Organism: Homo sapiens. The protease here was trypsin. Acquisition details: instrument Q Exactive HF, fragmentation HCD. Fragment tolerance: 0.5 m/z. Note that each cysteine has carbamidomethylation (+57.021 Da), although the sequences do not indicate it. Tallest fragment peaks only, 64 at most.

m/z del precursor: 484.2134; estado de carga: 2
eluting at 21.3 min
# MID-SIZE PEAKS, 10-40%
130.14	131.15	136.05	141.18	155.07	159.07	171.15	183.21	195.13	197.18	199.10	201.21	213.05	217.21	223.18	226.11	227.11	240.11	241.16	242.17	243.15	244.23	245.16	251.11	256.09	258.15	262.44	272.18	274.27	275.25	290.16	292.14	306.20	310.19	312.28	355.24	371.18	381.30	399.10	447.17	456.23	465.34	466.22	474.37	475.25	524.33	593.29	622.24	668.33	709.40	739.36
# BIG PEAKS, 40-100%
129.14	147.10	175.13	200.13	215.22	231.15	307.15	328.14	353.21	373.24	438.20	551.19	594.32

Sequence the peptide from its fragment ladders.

With a charge of 2+, the precursor at m/z 484.2134 amounts to 966.412 Da as a neutral molecule.

Reading from the C-terminal end, the y series starts at water plus a proton (19.018):
y1 147.10: +128.08 = K/Q
y2 307.15: +160.05 = C(+57.02)
y3 438.20: +131.05 = M
y4 551.19: +112.99 = L/I
y5 622.24: +71.05 = A
y6 709.40: +87.16 = S
From the final y ion to the whole peptide (MH+): 258.02 = perhaps E + E

Combined: [gap 258.02]SALMC(K/Q). These steps give only the mass of each gap. Each L may be isoleucine.

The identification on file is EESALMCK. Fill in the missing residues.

EE accounts for the 258.02 gap (calc. 258.085).
Its calculated mass is 966.415 Da, and the precursor gives 966.412.

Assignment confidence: 0.99
Explained peaks:
307.15 → y2
438.20 → y3
129.14 → y1-H2O
147.10 → y1
551.19 → y4
328.14 → b3-H2O
231.15 → a2
709.40 → y6
290.16 → y2-NH3
355.24 → y6^2
399.10 → b4-H2O
622.24 → y5